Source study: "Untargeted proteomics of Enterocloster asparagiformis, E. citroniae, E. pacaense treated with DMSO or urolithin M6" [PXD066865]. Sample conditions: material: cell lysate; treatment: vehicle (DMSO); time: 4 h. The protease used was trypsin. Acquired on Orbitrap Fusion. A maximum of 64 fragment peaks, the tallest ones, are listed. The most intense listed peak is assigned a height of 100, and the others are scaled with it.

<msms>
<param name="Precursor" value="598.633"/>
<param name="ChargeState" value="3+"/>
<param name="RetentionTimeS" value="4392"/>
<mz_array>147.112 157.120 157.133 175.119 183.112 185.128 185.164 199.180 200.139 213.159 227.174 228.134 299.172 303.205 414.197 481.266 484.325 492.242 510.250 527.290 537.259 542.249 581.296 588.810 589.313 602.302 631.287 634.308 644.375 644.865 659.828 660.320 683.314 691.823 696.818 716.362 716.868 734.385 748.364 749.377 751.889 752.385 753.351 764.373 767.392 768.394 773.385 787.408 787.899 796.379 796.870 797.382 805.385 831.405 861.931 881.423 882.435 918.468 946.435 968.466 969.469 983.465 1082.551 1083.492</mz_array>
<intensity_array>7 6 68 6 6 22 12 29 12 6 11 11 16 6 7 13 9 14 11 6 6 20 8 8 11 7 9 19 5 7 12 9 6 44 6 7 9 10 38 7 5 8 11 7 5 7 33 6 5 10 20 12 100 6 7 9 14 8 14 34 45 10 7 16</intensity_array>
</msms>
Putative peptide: ALNLDAIHDTVHEM[Oxidation]AK (secure)
Formula: C76H124N22O26S | Intensity explained: 60% | Cleavages seen: 10 of 15 | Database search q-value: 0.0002 | Precursor neutral mass: 1792.877 Da
Fragment matches:
147.112	y1
631.287	y5
831.405	y7
946.435	y8
1083.492	y9
542.249	y9^2
634.308	y11^2
691.823	y12^2
748.364	y13^2
805.385	y14^2
537.259	y14^3
861.931	y15^2
185.128	b2
299.172	b3
200.139	y2-H2O
882.435	y8-CH4SO
510.250	y9-CH4SO^2
659.828	y12-CH4SO^2
683.314	y12-NH3^2
716.362	y13-CH4SO^2
773.385	y14-CH4SO^2
796.379	y14-H2O^2
796.870	y14-NH3^2
581.296	b6-NH3
157.133	a2
228.134	internal-LN
414.197	internal-NLDA
716.868	y13-CH4SO^2 iso1